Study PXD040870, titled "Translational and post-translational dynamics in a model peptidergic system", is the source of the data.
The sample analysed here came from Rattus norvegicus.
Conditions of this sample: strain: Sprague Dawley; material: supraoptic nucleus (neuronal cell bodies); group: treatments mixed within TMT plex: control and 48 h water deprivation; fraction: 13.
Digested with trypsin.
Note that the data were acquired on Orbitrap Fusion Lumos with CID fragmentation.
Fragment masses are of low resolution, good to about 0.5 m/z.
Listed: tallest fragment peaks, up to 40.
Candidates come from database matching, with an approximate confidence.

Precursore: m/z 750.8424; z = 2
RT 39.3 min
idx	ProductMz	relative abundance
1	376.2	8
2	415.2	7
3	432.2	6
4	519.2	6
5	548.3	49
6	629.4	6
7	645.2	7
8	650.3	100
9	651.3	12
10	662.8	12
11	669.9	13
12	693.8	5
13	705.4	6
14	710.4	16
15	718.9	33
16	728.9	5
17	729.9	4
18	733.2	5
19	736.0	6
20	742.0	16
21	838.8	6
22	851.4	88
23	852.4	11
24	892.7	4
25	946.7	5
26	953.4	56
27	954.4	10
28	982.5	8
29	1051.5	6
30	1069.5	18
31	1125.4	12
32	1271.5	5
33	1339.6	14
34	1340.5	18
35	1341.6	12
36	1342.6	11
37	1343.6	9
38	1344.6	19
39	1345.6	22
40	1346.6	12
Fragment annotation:
650.3 y5
851.4 b6
953.4 y8
548.3 b3
1069.5 b8
742.0 precursor-18(2+)
1125.4 y10
651.3 y5 13C
852.4 b6 13C
954.4 y8 13C
376.2 b1
982.5 b7
519.2 y4
432.2 y3
1051.5 b8-18
Putative peptide: (tmtpro)-AGDSTDMSPC(cam)R, probability 99%
Modifications: a TMTpro tag on the N-terminus and carbamidomethylation on C10 | Monoisotopic mass: 1499.6669 Da | Precursor error: +2.2 ppm | Share of listed intensity explained: 61% | Bond coverage: 5 of 10 | Observed mass: 1499.670 Da | Order not shown by the fragments: G2-D3, S4-D6, P9-R11